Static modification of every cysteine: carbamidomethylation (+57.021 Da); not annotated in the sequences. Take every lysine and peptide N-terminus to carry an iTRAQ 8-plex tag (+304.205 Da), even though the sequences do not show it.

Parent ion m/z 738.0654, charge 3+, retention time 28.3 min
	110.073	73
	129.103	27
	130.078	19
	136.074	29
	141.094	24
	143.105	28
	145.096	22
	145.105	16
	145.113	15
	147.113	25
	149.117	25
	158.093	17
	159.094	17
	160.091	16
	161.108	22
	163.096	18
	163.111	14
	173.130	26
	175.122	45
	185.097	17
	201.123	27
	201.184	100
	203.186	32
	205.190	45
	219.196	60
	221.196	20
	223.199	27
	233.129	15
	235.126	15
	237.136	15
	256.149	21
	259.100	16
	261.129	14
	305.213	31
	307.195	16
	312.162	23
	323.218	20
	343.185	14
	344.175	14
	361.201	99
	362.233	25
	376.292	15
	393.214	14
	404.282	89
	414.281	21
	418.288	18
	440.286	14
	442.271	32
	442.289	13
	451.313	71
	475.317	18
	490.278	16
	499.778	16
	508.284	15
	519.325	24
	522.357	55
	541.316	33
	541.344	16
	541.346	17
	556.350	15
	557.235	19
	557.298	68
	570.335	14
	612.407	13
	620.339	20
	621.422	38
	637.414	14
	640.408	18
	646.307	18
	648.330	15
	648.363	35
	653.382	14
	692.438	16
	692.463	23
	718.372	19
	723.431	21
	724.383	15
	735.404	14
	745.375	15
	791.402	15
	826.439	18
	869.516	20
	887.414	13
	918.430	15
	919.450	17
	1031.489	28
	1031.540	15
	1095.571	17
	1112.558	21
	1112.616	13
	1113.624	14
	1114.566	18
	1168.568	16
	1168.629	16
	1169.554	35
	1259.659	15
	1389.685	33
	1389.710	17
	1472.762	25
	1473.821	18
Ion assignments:
110.073  H immonium
305.213  cleaved tag
362.233  b4-H2O^2
376.292  a1
404.282  b1
451.313  y1
499.778  b6^2
522.357  y2
541.344  b2
557.298  b7^2
612.407  a3
621.422  y3
640.408  b3
692.463  y4
869.516  b5
1095.571  b7-H2O
1389.685  b9
Sequence: VHVTQEDFEMAVAK
P(correct): 99%
Mass error: -3.4 ppm
Share of listed intensity explained: 25%
Cleavages seen: 11 of 13
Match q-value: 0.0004
From protein: Proteasome 26S subunit, ATPase 5 (PSMC5, A0ABI7XDB5)
Organism: Felis catus
Order not fixed by the main ion series: T4-Q5, F8-E9

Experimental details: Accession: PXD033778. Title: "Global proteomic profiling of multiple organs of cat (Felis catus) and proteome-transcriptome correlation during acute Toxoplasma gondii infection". The sample is from Felis catus. Sample details: time: 7 days post-infection. Digestion protease: trypsin. Instrument for these spectra: TripleTOF 5600.